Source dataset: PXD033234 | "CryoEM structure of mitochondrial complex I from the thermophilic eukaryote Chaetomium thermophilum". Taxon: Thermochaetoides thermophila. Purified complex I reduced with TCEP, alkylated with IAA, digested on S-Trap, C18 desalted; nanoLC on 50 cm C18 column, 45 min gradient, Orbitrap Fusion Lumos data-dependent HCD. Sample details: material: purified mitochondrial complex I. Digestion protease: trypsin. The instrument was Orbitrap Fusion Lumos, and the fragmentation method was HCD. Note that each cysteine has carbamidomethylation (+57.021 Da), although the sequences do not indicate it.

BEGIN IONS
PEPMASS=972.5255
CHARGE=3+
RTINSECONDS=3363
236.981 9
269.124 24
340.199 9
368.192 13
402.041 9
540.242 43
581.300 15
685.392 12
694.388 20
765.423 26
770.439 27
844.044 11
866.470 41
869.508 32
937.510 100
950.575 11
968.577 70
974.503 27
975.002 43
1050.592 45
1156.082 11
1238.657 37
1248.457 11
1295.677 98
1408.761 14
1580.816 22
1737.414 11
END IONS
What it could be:
  LAKEGTAVVVPGNVGDIGGMIATALSVYGR	0.90
Precursor mass error: -1.4 ppm
Explained intensity: 89%
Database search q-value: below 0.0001
Neutral mass: 2914.555 Da
Fragment annotation:
ion	m/z
y9	937.510
y13	1295.677
b10	968.577
y10	1050.592
y20++ M+1	975.002
int. PGNVGD	540.242
y8	866.470
y12	1238.657
b9	869.508
y20++	974.503
b8	770.439
y7	765.423
int. PGN	269.124
y16	1580.816
y6	694.388
y5	581.300
y14	1408.761
int. VPGN	368.192
b10-H2O	950.575